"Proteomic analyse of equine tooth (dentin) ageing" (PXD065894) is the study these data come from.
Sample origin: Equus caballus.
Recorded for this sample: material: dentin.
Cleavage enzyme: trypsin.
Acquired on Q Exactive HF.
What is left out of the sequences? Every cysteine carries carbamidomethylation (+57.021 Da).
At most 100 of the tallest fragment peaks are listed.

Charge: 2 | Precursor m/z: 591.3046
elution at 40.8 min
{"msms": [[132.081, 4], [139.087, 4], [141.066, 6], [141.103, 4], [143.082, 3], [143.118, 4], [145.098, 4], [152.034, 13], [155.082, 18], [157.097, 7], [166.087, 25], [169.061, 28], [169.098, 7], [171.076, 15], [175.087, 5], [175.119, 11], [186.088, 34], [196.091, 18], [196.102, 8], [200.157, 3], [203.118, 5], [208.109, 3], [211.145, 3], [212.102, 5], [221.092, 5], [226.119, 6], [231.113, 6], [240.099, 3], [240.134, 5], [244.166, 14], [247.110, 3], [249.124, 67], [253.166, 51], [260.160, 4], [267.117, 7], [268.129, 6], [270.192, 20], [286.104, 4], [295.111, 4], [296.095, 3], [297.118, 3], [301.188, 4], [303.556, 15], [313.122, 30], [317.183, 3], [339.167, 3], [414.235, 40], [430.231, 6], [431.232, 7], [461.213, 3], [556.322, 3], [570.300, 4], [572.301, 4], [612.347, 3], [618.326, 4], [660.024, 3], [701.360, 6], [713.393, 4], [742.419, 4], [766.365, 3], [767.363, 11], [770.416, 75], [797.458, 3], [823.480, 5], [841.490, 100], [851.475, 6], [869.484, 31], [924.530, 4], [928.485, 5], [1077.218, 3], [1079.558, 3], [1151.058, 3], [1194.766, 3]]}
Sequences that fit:
1) IRPSTGTGVM(+15.99)F - 99%
Mods: oxidation on M10; Formula: C51H84N14O16S; Share of listed intensity explained: 50%; Protein's organism: Equus caballus; Precursor neutral mass: 1180.595 Da; Order taken from the database: I1-R2, P3-G6
Peaks accounted for:
* 841.490 = a9
* 770.416 = b8
* 249.124 = y2-64
* 253.166 = b2-17
* 869.484 = b9
* 313.122 = y2
* 166.087 = y1
* 270.192 = b2
* 851.475 = b9-18
* 295.111 = y2-18
* 742.419 = a8
* 713.393 = b7
* 612.347 = b6